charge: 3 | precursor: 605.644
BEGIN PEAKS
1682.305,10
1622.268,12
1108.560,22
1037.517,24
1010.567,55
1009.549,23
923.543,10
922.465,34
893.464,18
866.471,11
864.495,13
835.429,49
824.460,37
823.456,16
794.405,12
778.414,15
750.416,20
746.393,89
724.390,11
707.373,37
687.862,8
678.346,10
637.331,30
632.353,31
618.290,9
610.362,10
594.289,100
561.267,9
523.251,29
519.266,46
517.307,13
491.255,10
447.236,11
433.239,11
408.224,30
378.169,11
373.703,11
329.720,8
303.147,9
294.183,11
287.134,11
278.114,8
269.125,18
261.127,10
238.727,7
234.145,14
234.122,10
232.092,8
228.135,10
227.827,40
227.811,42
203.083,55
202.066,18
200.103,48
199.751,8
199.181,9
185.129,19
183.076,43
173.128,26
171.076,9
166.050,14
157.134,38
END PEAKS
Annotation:
- y2, 294.183
- y3, 408.224
- y4, 523.251
- y5, 594.289
- y6, 707.373
- y7, 778.414
- y8, 835.429
- y9, 922.465
- b4, 519.266
- b5, 632.353
- b6, 746.393
- b6++, 373.703
- b7, 893.464
- b7++, 447.236
- b9, 1037.517
- b10, 1108.560
- b2-NH3, 303.147
- internal AI-CO, 157.134
- internal AI, 185.129
- internal AQ, 200.103
- internal LN, 228.135
Putative IDs:
* YRAQLNFSGAIADNFK [0.50]
* YRAQINFSGAIADNFK [0.50]
I/L variants: identical fragment masses.

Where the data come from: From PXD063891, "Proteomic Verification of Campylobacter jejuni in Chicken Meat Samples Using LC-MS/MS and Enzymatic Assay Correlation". Species: Campylobacter jejuni. Cleavage enzyme: trypsin. Instrument for these spectra: Orbitrap Exploris 240.